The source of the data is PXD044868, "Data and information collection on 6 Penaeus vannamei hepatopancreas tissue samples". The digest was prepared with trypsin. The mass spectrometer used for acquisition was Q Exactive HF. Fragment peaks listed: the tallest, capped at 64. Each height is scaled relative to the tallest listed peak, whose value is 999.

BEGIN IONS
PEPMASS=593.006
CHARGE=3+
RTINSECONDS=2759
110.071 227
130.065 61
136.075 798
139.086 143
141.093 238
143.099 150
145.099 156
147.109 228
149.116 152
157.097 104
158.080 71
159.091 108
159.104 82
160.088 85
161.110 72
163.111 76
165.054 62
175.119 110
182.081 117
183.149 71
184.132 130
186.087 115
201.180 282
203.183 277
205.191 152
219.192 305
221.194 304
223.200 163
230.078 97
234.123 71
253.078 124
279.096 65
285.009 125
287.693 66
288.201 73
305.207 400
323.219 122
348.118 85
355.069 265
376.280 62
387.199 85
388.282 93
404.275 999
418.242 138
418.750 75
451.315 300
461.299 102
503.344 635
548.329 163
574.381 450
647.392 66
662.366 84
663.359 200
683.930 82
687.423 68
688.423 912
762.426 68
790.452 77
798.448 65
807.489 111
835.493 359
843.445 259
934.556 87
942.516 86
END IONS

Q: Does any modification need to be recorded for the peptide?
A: Yes, this peptide carries an iTRAQ 8-plex tag on the N-terminus and an iTRAQ 8-plex tag on K7.

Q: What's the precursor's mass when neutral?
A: From (m/z − 1.00728) × 3 we get 1775.996 Da.

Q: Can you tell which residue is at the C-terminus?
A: The residue is tyrosine (Y).

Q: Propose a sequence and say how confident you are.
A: [+304.2054]-VVANFVK[+304.2054]DNY, probability 99%

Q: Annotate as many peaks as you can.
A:
404.275 → b1
688.423 → b4
136.075 → Imm-Y
503.344 → b2
574.381 → b3
835.493 → b5
843.445 → y4
548.329 → internal-K[+304.2054]D
182.081 → y1
186.087 → internal-AN
934.556 → b6
942.516 → y5
683.930 → b7++
647.392 → internal-VK[+304.2054]D
279.096 → y2-NH3
376.280 → a1

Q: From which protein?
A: Carboxypeptidase B (C7M84_024973, A0A3R7SYN4), residues 217 to 226.

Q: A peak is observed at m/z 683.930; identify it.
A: The m/z 683.930 peak is b7++, meaning the first 7 residues (VVANFVK), charge 2+.

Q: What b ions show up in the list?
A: b1, b2, b3, b4, b5, b6 and b7.